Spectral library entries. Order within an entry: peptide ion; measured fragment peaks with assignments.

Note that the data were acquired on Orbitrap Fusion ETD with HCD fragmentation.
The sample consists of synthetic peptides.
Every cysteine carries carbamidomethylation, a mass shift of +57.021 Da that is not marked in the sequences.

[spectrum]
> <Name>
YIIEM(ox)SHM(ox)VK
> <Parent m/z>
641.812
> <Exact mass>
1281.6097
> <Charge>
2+
# MZ;I [%];Ion
129.102;3;y1-H2O
130.086;2;y1-NH3
133.043;2;
136.076;34;Imm-Y
147.113;7;y1
147.418;3;
178.208;3;
178.226;1;
199.180;4;
215.138;5;int IE-CO
243.133;7;int IE
246.181;4;y2
249.159;100;a2
277.154;56;b2
382.674;3;y6++
385.157;5;
390.238;6;b3
393.215;9;y3
406.190;5;
415.195;3;y7-CH4SO++
438.191;5;y7-H2O++
447.196;6;y7++
466.278;2;y4-CH4SO
471.738;18;y8-CH4SO++
485.723;1;
490.236;3;
494.734;2;y8-H2O++
503.737;42;y8++
519.282;3;b4
528.279;5;y9-CH4SO++
530.276;5;y4
553.312;4;y5-CH4SO
560.280;9;y9++
577.815;4;
600.812;2;
609.813;34;p-CH4SO++
617.307;13;y5
636.339;3;
697.296;2;
700.344;16;y6-CH4SO
761.294;4;
764.345;14;y6
765.383;6;
779.307;4;
780.314;6;
811.377;6;
829.389;26;y7-CH4SO
860.360;3;
875.373;5;y7-H2O
878.486;13;
893.382;31;y7
924.459;3;
939.366;2;
942.470;49;y8-CH4SO
973.444;1;b8-CH4SO
988.455;4;y8-H2O
1006.467;47;y8
1037.435;3;b8
1039.418;3;
1055.541;1;y9-CH4SO
1097.436;3;
1098.421;3;
1136.509;2;b9
1184.465;5;
Posterior probability: 99%